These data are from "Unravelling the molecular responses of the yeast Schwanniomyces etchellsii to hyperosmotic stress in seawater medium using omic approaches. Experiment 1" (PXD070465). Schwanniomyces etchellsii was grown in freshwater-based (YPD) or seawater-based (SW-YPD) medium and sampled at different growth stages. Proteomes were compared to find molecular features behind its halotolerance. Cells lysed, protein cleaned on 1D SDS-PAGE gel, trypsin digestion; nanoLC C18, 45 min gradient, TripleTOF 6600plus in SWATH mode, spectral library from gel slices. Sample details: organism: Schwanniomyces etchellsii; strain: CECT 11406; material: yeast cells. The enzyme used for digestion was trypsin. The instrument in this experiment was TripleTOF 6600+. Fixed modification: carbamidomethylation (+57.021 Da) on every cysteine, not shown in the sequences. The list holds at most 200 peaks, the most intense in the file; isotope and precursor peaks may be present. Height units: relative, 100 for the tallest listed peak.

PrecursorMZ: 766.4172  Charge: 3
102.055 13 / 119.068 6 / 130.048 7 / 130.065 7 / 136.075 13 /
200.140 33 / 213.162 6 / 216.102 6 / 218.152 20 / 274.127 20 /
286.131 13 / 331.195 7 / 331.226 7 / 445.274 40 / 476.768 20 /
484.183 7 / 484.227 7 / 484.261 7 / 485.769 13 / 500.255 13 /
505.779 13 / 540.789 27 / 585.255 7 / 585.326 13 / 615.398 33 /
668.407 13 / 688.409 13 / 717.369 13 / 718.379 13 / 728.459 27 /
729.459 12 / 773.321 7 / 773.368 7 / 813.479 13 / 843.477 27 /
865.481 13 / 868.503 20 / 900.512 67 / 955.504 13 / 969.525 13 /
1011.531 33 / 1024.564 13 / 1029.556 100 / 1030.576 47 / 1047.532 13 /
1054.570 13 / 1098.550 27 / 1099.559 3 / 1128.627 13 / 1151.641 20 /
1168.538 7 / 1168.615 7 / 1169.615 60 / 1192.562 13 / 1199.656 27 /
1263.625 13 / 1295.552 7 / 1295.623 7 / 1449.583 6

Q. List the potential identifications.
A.
1. NINKVVEATEAVEGDLAVNLAK | 99%

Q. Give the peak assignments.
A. 1029.556 y10; 900.512 y9; 1169.615 b11; 445.274 y4; 200.140 a2; 1011.531 y10-H2O; 728.459 y7; 540.789 b10-H2O 2+; 843.477 y8; 1199.656 y12; 218.152 y2; 476.768 b9-NH3 2+; 868.503 b8; 102.055 imm(E); 668.407 b6; 969.525 b9; 1128.627 y11; 729.459 y7 13C

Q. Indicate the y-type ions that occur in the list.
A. y2, y4, y7, y8, y9, y10, y11 and y12.

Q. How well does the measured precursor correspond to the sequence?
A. Error +1.0 ppm vs. calculated m/z 766.4164.

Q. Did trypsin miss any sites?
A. Number missed: 1, directly after K4.

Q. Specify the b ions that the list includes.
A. b6, b8, b9 and b11.